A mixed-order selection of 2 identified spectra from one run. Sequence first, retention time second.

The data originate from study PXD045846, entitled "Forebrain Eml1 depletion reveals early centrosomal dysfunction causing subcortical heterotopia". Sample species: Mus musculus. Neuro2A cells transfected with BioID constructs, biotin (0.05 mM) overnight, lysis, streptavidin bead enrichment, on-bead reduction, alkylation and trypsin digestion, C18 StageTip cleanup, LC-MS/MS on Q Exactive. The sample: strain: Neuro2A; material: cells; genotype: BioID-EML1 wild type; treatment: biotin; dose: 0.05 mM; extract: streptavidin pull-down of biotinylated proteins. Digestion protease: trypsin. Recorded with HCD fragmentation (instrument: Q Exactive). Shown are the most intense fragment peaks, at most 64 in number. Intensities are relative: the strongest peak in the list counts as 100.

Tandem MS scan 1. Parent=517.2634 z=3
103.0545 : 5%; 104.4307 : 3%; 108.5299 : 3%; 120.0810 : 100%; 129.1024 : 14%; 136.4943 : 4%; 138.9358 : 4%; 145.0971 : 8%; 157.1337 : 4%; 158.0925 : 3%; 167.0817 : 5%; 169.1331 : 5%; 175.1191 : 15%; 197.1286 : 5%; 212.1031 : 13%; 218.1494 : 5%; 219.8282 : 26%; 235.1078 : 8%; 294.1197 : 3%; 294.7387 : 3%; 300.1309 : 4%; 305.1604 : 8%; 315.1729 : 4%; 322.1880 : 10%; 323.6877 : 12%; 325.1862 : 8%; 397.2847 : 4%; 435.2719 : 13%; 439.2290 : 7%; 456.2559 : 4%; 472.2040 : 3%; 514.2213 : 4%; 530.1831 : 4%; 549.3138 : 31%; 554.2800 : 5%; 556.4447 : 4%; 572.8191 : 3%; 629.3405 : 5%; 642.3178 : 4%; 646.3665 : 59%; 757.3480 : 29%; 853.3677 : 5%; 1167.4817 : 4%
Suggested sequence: KVNNADDFPNLFR (very high, 99%)
Ions assigned: {"175.12": "y1", "322.19": "y2", "435.27": "y3", "549.31": "y4", "646.37": "y5", "323.69": "y5 2+", "456.26": "b4", "642.32": "b6", "757.35": "b7", "158.09": "y1-NH3", "305.16": "y2-NH3", "629.34": "y5-NH3", "315.17": "y5-NH3 2+", "325.19": "b3-NH3", "439.23": "b4-NH3", "212.10": "internal PN", "300.13": "internal NNA", "120.08": "imm F"}
RT (min): 50.3

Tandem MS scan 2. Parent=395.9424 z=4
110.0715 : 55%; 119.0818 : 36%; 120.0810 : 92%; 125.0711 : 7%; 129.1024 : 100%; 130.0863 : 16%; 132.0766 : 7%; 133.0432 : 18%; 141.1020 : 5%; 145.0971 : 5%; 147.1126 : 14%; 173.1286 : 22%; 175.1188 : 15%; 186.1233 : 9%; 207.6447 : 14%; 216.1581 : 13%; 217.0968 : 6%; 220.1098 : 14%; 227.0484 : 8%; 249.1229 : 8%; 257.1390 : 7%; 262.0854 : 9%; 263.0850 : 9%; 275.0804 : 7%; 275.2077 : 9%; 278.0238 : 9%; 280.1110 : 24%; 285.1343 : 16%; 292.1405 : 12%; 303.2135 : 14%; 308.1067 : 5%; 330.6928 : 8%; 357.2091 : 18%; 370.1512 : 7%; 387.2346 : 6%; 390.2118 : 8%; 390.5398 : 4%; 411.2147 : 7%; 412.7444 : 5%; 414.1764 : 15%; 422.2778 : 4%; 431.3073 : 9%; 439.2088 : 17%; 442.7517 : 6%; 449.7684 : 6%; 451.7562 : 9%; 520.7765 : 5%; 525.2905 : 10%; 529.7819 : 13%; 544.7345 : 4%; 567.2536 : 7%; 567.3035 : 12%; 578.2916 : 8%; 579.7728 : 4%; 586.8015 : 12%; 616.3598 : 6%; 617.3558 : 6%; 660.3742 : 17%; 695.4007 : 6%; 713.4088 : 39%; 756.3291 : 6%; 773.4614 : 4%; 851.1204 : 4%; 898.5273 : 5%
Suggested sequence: TC(cam)FNC(cam)GKPGHFKK (very high, 99%)
Ions assigned: {"147.11": "y1", "275.21": "y2", "422.28": "y3", "616.36": "y5", "713.41": "y6", "357.21": "y6 2+", "898.53": "y8", "449.77": "y8 2+", "529.78": "y9 2+", "586.80": "y10 2+", "262.09": "b2", "129.10": "y1-H2O", "130.09": "y1-NH3", "412.74": "y7-NH3 2+", "578.29": "y10-NH3 2+", "292.14": "internal PGH", "439.21": "internal PGHF", "567.30": "internal PGHFK", "110.07": "imm H", "120.08": "imm F", "133.04": "imm C(cam)"}
RT (min): 20.8